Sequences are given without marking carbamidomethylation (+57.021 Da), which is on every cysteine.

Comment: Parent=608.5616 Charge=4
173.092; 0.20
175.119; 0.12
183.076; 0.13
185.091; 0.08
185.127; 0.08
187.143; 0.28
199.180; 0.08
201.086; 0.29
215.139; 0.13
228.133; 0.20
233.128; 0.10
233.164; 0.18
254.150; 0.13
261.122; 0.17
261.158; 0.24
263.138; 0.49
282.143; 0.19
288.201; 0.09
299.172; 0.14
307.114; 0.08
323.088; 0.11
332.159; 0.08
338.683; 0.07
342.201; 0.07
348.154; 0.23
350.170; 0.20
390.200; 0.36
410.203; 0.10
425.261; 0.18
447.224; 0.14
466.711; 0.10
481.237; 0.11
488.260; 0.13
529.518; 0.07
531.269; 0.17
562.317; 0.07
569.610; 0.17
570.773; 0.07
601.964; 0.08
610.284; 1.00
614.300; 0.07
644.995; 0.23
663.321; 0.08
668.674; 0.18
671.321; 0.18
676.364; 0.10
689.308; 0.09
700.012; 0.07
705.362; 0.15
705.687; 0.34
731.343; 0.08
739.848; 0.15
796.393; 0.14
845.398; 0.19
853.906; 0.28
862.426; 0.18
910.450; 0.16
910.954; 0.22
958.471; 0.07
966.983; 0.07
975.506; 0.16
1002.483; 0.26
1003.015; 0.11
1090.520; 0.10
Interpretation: EAVQALIDLHNHDLGENHHLR
Confidence: 99%
Also possible: -
Bonds covered: 17 of 20
From protein: Polypyrimidine tract-binding protein 1 (PTBP1, P26599)
Location: 529-549
Organism: Homo sapiens
Observed mass: 2430.217 Da
Residues whose order the peaks leave open: E1-A2, V3-Q4, G15-E16
Marked peaks:
m/z 173.092: a(2)
m/z 175.119: y(1)
m/z 183.076: b(2)-H2O
m/z 185.127: AL internal
m/z 201.086: b(2)
m/z 228.133: VQ internal
m/z 282.143: b(3)-H2O
m/z 288.201: y(2)
m/z 299.172: AVQ internal
m/z 338.683: y(5)++
m/z 342.201: LID internal
m/z 410.203: b(4)-H2O
m/z 425.261: y(3)
m/z 481.237: b(5)-H2O
m/z 488.260: y(8)++
m/z 531.269: y(13)+++
m/z 562.317: y(4)
m/z 569.610: y(14)+++
m/z 614.300: y(10)++
m/z 644.995: y(16)+++
m/z 668.674: y(17)+++
m/z 671.321: y(11)++
m/z 676.364: y(5)
m/z 731.343: y(12)-NH3++
m/z 739.848: y(12)++
m/z 796.393: y(13)++
m/z 845.398: y(7)-NH3
m/z 853.906: y(14)++
m/z 862.426: y(7)
m/z 910.450: y(15)++
m/z 910.954: y(15)++ 13C
m/z 958.471: y(8)-NH3
m/z 966.983: y(16)++
m/z 975.506: y(8)
m/z 1090.520: y(9)

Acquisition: The sample was prepared from Homo sapiens. Which fragmentation method? HCD.